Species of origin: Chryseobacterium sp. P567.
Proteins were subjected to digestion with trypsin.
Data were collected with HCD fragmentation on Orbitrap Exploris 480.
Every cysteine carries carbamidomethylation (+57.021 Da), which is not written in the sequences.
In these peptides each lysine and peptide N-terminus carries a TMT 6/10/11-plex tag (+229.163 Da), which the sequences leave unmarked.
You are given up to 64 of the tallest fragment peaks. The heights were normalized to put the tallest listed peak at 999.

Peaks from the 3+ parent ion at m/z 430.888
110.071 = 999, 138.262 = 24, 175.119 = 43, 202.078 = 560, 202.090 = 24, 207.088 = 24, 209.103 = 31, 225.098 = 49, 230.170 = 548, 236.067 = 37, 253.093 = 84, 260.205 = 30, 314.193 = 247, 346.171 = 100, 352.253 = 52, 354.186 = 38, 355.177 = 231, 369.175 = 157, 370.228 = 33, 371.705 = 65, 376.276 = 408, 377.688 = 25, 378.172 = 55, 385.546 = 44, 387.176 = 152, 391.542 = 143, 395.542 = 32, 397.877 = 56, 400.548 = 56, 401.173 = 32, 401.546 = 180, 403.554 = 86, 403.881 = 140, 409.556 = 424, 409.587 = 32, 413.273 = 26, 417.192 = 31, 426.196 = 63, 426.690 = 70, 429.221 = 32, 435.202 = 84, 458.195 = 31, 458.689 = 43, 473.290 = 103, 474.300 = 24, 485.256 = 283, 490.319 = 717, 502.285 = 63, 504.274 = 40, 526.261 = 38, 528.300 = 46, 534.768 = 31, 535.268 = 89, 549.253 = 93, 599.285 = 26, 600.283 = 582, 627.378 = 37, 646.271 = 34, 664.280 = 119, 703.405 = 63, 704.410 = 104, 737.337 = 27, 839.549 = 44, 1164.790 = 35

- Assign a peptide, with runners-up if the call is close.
  - GM(ox)DN(deam)HNK, almost certain, 99%

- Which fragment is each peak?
  376.276 y1; 490.319 y2; 627.378 y3; 314.193 y3(2+); 371.705 y4(2+); 429.221 y5(2+); 549.253 b3; 664.280 b4; 401.173 b5(2+); 458.195 b6(2+); 473.290 y2-NH3; 370.228 b2-CH4SO; 485.256 b3-CH4SO; 600.283 b4-CH4SO; 646.271 b4-H2O; 737.337 b5-CH4SO; 409.556 precursor-CH4SO(3+); 110.071 imm H; 230.170 tag ion